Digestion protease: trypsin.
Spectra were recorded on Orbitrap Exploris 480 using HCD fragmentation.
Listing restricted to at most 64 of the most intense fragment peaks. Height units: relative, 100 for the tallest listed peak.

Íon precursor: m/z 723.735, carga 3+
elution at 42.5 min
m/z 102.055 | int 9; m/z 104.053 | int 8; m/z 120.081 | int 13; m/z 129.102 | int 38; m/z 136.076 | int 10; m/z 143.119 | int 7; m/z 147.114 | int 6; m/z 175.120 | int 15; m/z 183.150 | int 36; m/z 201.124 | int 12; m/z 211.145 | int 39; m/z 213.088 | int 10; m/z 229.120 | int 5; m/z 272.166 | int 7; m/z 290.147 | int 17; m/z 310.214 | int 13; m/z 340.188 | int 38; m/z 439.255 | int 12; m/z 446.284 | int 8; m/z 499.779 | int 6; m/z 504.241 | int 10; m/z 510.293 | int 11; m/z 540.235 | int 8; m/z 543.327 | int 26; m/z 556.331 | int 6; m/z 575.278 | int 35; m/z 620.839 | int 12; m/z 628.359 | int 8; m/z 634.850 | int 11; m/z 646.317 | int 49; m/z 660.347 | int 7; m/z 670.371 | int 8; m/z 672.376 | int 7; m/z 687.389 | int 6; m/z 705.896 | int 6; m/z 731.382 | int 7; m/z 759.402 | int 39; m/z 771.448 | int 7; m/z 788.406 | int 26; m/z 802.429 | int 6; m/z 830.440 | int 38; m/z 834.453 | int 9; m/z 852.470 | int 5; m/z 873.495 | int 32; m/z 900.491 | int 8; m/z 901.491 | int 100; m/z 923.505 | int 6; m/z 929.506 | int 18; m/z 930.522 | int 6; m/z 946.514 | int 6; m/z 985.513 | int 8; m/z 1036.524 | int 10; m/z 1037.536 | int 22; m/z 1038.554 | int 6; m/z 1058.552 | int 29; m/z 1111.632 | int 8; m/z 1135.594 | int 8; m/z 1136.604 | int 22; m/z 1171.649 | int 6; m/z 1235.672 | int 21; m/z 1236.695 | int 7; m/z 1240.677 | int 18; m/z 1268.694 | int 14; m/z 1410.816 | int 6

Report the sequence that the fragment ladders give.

The precursor, m/z 723.735 with charge state 3+, has neutral mass 2168.183 Da.

Reading from the C-terminal end, the y series starts at water plus a proton (19.018):
y1 175.120: +156.102 = R
y2 290.147: +115.027 = D
y4 504.241: +214.094 = a gap consistent with D + V
y5 575.278: +71.037 = A
y6 646.317: +71.039 = A
y7 759.402: +113.085 = L/I
y8 830.440: +71.038 = A
y9 929.506: +99.066 = V
y10 1058.552: +129.046 = E
y11 1171.649: +113.097 = L/I
y12 1268.694: +97.045 = P
MH+ - last y ion: 900.50 = a stretch that the mass alone does not identify

Beginning at a proton (1.007), read the b ions from the N-terminus:
b 731.382: +730.375 = a stretch that the mass alone does not identify
b 788.406: +57.024 = G
b 901.491: +113.085 = L/I
b 1111.632: +210.141 = a gap consistent with L/I + P
b 1240.677: +129.045 = E

These singly charged ions give only part of the sequence: [730.375 Da]GLPLEVALAA[214.094 Da]DR. I and L are not distinguished.

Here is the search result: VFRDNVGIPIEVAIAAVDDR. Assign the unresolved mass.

730.375 Da is VFRDNV, whose residues add up to 730.376.
214.094 Da is VD, whose residues add up to 214.095.
The whole peptide comes to 2168.159 Da, against 2168.183 measured.

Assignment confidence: probable, 90%
Explained peaks:
901.491,b8
646.317,y6
759.402,y7
211.145,int IP
830.440,y8
340.188,int PIE
183.150,int IP-28
575.278,y5
873.495,a8
1058.552,y10
788.406,b7
929.506,y9
1240.677,b11
290.147,y2
175.120,y1
1268.694,y12
120.081,F immonium
439.255,int PIEV
620.839,b11^2
201.124,int EV-28
634.850,y12^2
510.293,int PIEVA
504.241,y4
102.055,E immonium
1111.632,b10
670.371,b12^2
731.382,b6
499.779,b9^2
705.896,b13^2
1171.649,y11
229.120,int EV